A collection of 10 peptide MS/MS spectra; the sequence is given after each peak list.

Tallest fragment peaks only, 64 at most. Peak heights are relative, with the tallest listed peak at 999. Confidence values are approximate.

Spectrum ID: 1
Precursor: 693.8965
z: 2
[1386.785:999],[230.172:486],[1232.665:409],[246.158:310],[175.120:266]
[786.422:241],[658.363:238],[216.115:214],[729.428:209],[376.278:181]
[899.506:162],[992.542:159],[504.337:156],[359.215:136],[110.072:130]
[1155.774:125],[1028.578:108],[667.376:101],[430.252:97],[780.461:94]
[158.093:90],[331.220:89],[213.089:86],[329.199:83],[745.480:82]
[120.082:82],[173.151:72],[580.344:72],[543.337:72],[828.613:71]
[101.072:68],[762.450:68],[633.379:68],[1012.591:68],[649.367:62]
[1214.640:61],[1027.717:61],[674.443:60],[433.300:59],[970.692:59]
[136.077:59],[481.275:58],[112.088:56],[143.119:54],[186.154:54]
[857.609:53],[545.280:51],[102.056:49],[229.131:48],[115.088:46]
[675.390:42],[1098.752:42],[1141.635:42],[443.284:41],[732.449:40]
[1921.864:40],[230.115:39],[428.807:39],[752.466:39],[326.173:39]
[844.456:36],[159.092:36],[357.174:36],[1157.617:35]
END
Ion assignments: y1 175.12, y2 246.16, y6 729.43, y7 844.46, y9 1028.58, b1 359.22, b2 430.25, b3 543.34, b4 658.36, b5 786.42, b6 899.51, b7 1012.59, b8 1141.64, y1-NH3 158.09, y2-NH3 229.13, a1 331.22, prec 1386.79, imm Q 101.07, imm E 102.06, imm R-NH3 112.09, tag ion 230.17
Call: [+229.1629]-EALDQLLEAR
P(correct): 99%

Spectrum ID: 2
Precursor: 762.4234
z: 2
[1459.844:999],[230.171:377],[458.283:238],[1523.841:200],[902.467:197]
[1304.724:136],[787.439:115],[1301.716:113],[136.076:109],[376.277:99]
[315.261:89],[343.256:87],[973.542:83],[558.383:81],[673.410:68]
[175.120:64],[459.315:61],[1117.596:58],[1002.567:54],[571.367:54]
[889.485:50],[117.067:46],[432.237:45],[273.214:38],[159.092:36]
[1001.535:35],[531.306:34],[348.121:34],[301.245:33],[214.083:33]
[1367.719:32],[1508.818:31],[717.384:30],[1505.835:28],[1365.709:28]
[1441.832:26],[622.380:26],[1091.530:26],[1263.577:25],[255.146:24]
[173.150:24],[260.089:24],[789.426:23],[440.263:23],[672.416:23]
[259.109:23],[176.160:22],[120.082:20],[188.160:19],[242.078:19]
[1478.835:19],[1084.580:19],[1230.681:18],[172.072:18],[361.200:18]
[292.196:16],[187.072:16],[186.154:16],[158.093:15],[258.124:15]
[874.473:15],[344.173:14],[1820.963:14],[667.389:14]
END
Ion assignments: y1 376.28, y3 622.38, b1 343.26, b2 458.28, b3 571.37, b4 672.42, b5 787.44, b6 902.47, b7 1001.54, y2-CH4SO 459.32, y3-CH4SO 558.38, y4-CH4SO 673.41, y6-CH4SO 889.49, y7-CH4SO 1002.57, y8-CH4SO 1117.60, b8-CH4SO 1084.58, a1 315.26, a6 874.47, a7 973.54, prec 1523.84, tag ion 230.17
Call: [+229.1629]-IDITDDVM[+15.9949]K[+229.1629]
P(correct): 99%

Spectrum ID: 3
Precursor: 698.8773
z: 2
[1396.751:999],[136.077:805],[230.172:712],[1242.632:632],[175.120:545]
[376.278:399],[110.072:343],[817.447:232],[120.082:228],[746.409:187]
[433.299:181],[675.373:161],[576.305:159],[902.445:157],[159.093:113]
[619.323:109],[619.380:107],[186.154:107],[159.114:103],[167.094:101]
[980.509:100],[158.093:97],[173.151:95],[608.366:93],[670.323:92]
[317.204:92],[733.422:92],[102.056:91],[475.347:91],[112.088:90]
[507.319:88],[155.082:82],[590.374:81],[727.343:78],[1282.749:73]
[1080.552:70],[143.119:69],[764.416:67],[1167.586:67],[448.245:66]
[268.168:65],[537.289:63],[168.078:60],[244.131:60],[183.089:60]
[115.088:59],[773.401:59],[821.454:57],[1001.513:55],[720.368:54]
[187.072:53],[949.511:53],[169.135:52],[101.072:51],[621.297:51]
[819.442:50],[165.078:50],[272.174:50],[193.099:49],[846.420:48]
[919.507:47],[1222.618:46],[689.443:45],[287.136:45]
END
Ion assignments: y1 175.12, y7 821.45, y8 949.51, y9 1080.55, b1 317.20, b2 448.25, b3 576.31, b4 675.37, b5 746.41, b6 817.45, b7 980.51, y1-NH3 158.09, y2-NH3 287.14, prec 1396.75, imm Q 101.07, imm E 102.06, imm R-NH3 112.09, imm Y 136.08, tag ion 230.17
Call: [+229.1629]-SMQVAAYLER
P(correct): 99%

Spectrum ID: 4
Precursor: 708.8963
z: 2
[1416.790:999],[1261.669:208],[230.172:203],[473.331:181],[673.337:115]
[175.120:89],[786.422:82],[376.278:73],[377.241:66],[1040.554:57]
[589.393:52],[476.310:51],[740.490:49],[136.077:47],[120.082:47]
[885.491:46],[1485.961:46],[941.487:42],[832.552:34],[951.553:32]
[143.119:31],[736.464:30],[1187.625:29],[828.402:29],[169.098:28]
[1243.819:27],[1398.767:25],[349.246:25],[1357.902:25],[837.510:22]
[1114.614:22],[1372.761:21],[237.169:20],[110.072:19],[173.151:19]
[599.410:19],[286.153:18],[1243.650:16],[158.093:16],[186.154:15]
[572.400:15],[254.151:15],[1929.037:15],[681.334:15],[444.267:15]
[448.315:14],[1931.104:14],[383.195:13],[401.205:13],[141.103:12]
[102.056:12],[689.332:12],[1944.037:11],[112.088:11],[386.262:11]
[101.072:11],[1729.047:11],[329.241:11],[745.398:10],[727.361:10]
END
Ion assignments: y1 175.12, y5 681.33, y6 828.40, y7 941.49, y8 1040.55, b1 377.24, b2 476.31, b3 589.39, b4 736.46, b5 837.51, b6 951.55, b7 1114.61, y1-NH3 158.09, y2-NH3 286.15, a1 349.25, a2 448.32, prec 1416.79, imm Q 101.07, imm R-NH3 112.09, imm F 120.08, imm Y 136.08, tag ion 230.17
Call: [+229.1629]-FVLFTNYQR
P(correct): 99%

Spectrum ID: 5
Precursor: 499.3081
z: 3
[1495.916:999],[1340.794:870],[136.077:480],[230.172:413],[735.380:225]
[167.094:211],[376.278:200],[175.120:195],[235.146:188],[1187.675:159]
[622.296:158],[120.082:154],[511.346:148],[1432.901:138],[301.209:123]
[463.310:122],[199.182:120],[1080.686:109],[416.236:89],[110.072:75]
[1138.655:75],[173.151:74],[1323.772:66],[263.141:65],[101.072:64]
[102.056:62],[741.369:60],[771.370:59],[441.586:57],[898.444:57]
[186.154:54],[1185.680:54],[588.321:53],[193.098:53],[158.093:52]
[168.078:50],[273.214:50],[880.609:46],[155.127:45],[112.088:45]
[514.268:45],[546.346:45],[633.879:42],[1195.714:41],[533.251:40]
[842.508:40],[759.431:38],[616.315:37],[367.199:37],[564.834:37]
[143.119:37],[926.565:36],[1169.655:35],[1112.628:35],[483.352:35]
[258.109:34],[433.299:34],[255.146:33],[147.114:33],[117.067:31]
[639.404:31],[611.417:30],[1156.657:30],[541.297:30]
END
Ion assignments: y1 376.28, y3 880.61, y5 1080.69, y6 1195.71, b1 301.21, b2 416.24, b4 616.32, a1 273.21, a4 588.32, prec 1495.92, imm E 102.06, imm F 120.08, tag ion 230.17
Call: [+229.1629]-ADAEFK[+229.1629]K[+229.1629]
P(correct): 90%

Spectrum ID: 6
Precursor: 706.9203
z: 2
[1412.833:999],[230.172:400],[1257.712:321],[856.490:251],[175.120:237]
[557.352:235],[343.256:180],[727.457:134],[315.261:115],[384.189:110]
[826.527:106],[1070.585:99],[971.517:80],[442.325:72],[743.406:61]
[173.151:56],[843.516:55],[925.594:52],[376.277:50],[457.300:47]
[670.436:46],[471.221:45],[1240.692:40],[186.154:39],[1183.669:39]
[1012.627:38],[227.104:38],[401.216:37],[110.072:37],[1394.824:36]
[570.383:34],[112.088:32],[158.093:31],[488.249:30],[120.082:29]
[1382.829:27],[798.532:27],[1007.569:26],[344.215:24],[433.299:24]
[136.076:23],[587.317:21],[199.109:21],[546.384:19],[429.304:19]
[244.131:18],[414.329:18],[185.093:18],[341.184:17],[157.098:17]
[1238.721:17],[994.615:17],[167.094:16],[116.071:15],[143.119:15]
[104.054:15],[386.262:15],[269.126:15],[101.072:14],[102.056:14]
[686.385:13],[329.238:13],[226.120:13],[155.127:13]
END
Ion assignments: y1 175.12, y3 401.22, y4 488.25, y5 587.32, y6 686.39, y7 743.41, y8 856.49, y9 971.52, y10 1070.59, b1 343.26, b2 442.33, b3 557.35, b4 670.44, b5 727.46, b6 826.53, b7 925.59, b8 1012.63, b10 1238.72, y1-NH3 158.09, y3-NH3 384.19, y4-NH3 471.22, b8-H2O 994.62, a1 315.26, a2 414.33, a6 798.53, prec 1412.83, internal GV 157.10, internal SP 185.09, internal PE-CO 199.11, internal PE 227.10, imm E 102.06, imm R-NH3 112.09, tag ion 230.17
Call: [+229.1629]-LVDIGVVSPER
P(correct): 99%

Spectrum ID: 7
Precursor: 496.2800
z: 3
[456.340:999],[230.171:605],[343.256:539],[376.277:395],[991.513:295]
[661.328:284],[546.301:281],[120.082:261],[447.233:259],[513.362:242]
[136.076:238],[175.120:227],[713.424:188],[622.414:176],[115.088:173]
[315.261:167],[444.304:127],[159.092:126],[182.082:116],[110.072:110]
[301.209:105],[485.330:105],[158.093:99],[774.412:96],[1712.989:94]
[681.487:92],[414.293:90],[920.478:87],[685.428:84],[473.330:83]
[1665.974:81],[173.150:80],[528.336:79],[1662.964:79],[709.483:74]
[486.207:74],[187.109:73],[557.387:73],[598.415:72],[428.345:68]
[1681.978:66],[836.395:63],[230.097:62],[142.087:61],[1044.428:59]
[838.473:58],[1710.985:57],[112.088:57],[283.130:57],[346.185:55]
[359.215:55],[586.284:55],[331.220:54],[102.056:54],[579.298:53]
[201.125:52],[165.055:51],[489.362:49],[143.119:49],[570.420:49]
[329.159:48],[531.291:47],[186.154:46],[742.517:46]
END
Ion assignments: y1 175.12, y3 346.19, y4 447.23, y5 546.30, y6 661.33, y7 774.41, b1 343.26, b2 456.34, b4 713.42, y1-NH3 158.09, y3-NH3 329.16, a1 315.26, a2 428.35, a4 685.43, internal PC[+57.0215]LD 486.21, imm R-NH3 112.09, tag ion 230.17
Call: [+229.1629]-IIPC[+57.0215]LDVTNGR
P(correct): 99%

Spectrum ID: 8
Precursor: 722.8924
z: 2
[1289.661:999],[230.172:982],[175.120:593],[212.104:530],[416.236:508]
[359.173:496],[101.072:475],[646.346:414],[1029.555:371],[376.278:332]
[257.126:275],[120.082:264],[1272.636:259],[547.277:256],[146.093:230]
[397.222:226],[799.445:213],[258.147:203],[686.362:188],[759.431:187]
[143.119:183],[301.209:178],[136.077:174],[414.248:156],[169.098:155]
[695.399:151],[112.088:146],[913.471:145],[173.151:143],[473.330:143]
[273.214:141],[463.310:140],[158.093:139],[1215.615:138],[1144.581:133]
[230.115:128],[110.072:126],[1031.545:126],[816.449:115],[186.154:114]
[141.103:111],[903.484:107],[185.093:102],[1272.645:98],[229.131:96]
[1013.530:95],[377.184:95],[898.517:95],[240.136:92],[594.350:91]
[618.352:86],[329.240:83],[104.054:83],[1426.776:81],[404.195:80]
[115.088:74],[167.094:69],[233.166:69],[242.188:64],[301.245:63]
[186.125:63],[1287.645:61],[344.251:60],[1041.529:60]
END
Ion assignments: y1 175.12, y4 414.25, y7 686.36, y8 799.45, y9 898.52, y10 1029.56, y11 1144.58, b1 301.21, b2 416.24, b3 547.28, b4 646.35, b5 759.43, b6 816.45, b7 903.48, b8 1031.55, y1-NH3 158.09, y2-NH3 229.13, y4-NH3 397.22, b8-H2O 1013.53, a1 273.21, a4 618.35, internal PAA 240.14, internal IGS 258.15, imm Q 101.07, imm M 104.05, imm R-NH3 112.09, tag ion 230.17
Call: [+229.1629]-ADMVIGSQPAAR
P(correct): 99%

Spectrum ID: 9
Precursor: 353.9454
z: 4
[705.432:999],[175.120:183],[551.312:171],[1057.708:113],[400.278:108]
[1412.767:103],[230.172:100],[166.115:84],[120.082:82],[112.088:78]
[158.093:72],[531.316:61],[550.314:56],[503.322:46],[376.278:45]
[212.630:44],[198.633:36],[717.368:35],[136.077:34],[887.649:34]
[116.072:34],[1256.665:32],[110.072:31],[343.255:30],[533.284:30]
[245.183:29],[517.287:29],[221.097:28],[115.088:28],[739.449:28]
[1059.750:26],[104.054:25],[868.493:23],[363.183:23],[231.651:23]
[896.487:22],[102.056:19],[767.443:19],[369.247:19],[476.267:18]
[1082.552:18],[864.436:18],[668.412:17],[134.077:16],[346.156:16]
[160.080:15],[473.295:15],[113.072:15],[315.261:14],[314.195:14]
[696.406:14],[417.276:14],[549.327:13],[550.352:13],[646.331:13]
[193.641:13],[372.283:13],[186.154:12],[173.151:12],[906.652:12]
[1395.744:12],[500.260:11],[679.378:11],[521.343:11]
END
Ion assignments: y1 175.12, y2++ 166.12, y4 517.29, y5 646.33, y6 717.37, y7 864.44, b1++ 193.64, b3 696.41, b4 767.44, b5 896.49, b7 1082.55, y1-NH3 158.09, y2-NH3 314.20, y4-NH3 500.26, b3-NH3 679.38, a2 521.34, a3 668.41, a4 739.45, a5 868.49, prec 1412.77, imm E 102.06, imm R-NH3 112.09, imm F 120.08, imm Y 136.08, tag ion 230.17
Call: [+229.1629]-RYFAEADRR
P(correct): 99%

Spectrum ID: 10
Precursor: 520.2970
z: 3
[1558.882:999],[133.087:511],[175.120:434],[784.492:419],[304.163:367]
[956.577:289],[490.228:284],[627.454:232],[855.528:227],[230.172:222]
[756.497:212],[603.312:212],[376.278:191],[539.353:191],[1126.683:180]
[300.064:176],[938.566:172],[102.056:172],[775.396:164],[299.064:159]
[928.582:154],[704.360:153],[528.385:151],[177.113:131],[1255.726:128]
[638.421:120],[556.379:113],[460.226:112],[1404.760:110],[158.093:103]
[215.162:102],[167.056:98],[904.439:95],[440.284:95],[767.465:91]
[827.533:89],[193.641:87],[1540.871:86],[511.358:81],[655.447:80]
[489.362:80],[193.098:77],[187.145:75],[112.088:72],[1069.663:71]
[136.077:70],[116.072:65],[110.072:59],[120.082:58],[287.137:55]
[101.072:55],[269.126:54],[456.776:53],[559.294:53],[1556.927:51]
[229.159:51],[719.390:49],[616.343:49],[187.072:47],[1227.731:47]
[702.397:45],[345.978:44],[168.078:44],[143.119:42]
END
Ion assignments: y1 175.12, y2 304.16, y4 490.23, y5 603.31, y6 704.36, y7 775.40, y8 904.44, b1++ 193.64, b2++ 229.16, b3 556.38, b4 655.45, b5 784.49, b6 855.53, b7 956.58, b8 1069.66, b9 1126.68, b10 1255.73, y1-NH3 158.09, y2-NH3 287.14, b2-NH3 440.28, b3-NH3 539.35, b4-NH3 638.42, b5-NH3 767.47, b7-H2O 938.57, a3 528.39, a4 627.45, a5 756.50, a6 827.53, a7 928.58, a10 1227.73, prec 1558.88, internal GE 187.07, imm E 102.06, imm R-NH3 112.09, tag ion 230.17
Call: [+229.1629]-RAVVEATLGEER
P(correct): 99%

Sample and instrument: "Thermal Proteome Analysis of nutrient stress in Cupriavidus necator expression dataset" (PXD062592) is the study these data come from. Source species: Cupriavidus necator H16. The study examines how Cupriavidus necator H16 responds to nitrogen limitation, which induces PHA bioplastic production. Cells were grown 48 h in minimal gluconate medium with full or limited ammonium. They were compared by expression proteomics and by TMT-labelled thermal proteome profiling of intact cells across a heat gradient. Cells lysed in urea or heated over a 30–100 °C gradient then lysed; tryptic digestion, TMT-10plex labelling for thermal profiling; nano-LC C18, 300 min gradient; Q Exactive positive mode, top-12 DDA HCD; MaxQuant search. enzyme=trypsin. For these measurements the instrument was Q Exactive. Peaks come from MaxQuant's processed lists, in which most multiply charged fragments are given as 1+.